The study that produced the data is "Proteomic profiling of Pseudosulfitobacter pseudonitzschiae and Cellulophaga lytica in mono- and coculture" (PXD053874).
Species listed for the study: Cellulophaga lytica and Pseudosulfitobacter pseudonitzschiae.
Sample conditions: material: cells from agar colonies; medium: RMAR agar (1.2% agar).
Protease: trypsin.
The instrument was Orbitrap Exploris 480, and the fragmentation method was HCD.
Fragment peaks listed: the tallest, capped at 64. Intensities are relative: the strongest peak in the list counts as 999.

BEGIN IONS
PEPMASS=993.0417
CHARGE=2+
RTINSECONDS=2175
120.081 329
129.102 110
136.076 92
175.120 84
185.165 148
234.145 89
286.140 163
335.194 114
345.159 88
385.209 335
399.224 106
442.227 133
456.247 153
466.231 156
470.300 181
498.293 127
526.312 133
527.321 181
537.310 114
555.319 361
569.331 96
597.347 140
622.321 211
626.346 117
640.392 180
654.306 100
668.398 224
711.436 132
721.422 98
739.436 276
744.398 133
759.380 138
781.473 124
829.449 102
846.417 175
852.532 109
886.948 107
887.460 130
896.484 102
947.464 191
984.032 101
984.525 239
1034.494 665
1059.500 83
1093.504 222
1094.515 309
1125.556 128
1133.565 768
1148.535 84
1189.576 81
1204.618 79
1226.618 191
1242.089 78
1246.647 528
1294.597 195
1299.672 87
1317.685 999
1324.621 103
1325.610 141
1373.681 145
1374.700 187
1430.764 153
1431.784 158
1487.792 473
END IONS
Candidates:
* VLN(deam)GLGIAIVSTSHGVMTSK (0.95)
Molecular formula: C86H149N23O28S | Theoretical neutral mass: 1984.0663 Da | Error: +1.3 ppm | Matched intensity: 64% | Backbone bonds with an ion: 15 of 19 | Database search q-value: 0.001 | Protein: Small ribosomal subunit protein uS8 (rpsH, F0RF06) | Species: Cellulophaga lytica
Ion assignments: 129.102 y1-H2O, 185.165 a2, 234.145 y2, 286.140 int. LN(deam)G, 335.194 y3, 385.209 b4, 399.224 int. LN(deam)GL, 466.231 y4, 470.300 a5, 498.293 b5, 527.321 a6, 537.310 b6-H2O, 555.319 b6, 622.321 y6, 668.398 b7, 711.436 a8, 721.422 b8-H2O, 739.436 b8, 744.398 y15^2+, 759.380 y7, 829.449 y17^2+, 846.417 y8, 947.464 y9, 984.032 p-H2O^2+, 984.525 p-NH3^2+, 1034.494 y10, 1133.565 y11, 1246.647 y12, 1299.672 y13-H2O, 1317.685 y13, 1430.764 y14, 1487.792 y15